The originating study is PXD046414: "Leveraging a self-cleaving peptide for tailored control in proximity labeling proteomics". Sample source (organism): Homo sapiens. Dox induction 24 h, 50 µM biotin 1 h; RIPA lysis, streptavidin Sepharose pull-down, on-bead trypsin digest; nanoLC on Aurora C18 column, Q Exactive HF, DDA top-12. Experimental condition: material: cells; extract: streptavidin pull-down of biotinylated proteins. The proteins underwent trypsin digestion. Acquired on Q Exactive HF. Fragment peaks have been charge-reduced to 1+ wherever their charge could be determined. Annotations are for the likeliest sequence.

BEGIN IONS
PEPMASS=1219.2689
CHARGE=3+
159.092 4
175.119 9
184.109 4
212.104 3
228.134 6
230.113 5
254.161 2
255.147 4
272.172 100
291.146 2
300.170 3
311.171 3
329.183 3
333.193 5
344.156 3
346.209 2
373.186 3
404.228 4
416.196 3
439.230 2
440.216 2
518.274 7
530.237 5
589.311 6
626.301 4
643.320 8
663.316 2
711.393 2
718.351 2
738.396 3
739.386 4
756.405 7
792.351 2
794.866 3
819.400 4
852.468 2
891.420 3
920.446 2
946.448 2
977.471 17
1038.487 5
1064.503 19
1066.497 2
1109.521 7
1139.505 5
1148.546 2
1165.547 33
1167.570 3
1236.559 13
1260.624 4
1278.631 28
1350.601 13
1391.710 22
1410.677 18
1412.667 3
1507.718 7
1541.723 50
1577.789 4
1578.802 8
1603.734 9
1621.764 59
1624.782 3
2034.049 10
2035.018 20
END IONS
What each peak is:
ion	m/z
immonium W	159.092
int. INT-H2O	311.171
int. INT	329.183
y2	333.193
int. NTQ	344.156
y3	404.228
int. TQW	416.196
y4	518.274
int. NTQW	530.237
y5	589.311
y6	718.351
y7	819.400
y8	920.446
y9	977.471
y10	1064.503
y11	1165.547
y12-H2O	1260.624
y12	1278.631
y13	1391.710
b27-NH3 2+	1410.677
y14	1577.789
y18	2034.049
Best hit: SATTWSGQYVGGAEARINTQWLLTSGTTEANAWK (fairly high, 90%)
Elemental formula: C161H243N45O53; Error: +4.0 ppm; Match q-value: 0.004; Precursor neutral mass: 3654.785 Da; Peptide ends: one end was not made by the enzyme